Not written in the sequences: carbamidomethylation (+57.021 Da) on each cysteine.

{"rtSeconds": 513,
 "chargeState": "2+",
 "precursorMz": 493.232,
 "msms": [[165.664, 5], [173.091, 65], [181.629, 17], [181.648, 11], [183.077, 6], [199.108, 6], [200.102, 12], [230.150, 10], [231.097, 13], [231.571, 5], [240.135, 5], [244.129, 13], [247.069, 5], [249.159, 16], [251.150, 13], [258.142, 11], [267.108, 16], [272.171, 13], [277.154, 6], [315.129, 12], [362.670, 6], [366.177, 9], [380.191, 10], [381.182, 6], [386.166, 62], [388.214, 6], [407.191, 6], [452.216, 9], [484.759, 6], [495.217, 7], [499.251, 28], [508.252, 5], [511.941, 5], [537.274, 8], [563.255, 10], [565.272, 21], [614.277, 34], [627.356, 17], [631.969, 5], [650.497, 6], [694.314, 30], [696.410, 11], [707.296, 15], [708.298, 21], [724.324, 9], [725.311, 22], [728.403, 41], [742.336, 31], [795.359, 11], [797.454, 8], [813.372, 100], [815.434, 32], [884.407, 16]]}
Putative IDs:
- TAAQDIHET	99%
Molecular formula: C40H64N12O17
Monoisotopic mass: 984.4512 Da
Cleavages seen: 6 of 8
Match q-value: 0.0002
Protein: Low affinity vacuolar monovalent cation/H(+) antiporter (VNX1, P42839)
Protein's organism: Saccharomyces cerevisiae
Precursor neutral mass: 984.449 Da
Order not shown by the fragments: H7-T9
Fragment matches:
mz,ion
386.17,y3
499.25,y4
614.28,y5
742.34,y6
813.37,y7
407.19,y7^2+
884.41,y8
173.09,b2
244.13,b3
231.10,y2-H2O
724.32,y6-H2O
725.31,y6-NH3
362.67,y6-H2O^2+
795.36,y7-H2O
200.10,internal AQ
251.15,internal IH
267.11,internal HE
315.13,internal AQD
366.18,internal DIH
380.19,internal IHE
495.22,internal DIHE

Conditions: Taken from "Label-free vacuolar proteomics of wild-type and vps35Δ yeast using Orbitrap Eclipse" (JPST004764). The specimen is from Saccharomyces cerevisiae. Recorded for this sample: strain: BY4741; material: isolated vacuoles; genotype: vps35 deletion; time: stationary phase. The peptides result from digestion with trypsin. Instrument used: Orbitrap Eclipse. Fragmentation used: HCD.